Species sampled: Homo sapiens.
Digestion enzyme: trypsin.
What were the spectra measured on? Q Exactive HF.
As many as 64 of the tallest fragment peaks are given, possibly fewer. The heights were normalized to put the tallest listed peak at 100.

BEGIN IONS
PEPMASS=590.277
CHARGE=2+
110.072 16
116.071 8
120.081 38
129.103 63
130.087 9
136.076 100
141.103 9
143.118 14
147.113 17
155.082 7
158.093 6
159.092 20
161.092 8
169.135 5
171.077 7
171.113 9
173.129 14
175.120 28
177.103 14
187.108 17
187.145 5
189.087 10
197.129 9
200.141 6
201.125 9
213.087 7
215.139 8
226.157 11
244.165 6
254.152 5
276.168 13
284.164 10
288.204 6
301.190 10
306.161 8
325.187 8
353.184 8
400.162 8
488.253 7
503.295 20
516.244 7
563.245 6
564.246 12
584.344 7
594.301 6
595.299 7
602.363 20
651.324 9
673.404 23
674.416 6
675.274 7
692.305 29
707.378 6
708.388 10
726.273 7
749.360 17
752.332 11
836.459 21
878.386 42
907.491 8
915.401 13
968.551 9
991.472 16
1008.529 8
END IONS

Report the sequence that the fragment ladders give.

The precursor m/z of 590.277 at charge 2+ translates to a neutral mass of 1178.539 Da.

y series, C-terminal residue first, counted from water plus a proton (19.018):
y1 175.120: +156.102 = R
y2 306.161: +131.041 = M
y4 564.246: +258.085 = a mass that would fit E + E
y5 692.305: +128.059 = Q
y6 878.386: +186.081 = W
y7 991.472: +113.086 = L/I
Mass difference, last y ion to MH+: 188.07 = a gap that could be G + M, or S + T

b series, N-terminal end first, starting from the mass of a proton (1.007):
b2 189.087: +188.080 = a gap that could be G + M, or S + T
b4 488.253: +299.166 = a gap that could be L/I + W

Together the steps give {188.080}LWQ{258.085}MR, with each open stretch written as its mass. I and L are not distinguished.

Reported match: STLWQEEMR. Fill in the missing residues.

- ST: calculated 188.080, observed 188.080
- EE: calculated 258.085, observed 258.085
The whole peptide comes to 1178.539 Da, against 1178.539 measured.

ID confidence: 0.99
Assigned peaks: {"y1 +R": 175.120, "y2 +M": 306.161, "y4 +EE": 564.246, "y5 +Q": 692.305, "y6 +W": 878.386, "y7 +L": 991.472, "b2 +ST": 189.087, "b4 +LW": 488.253, "y1-17": 158.093, "y5-17": 675.274, "b2-18": 171.077, "b3-18": 284.164, "a2": 161.092, "imm. W": 159.092}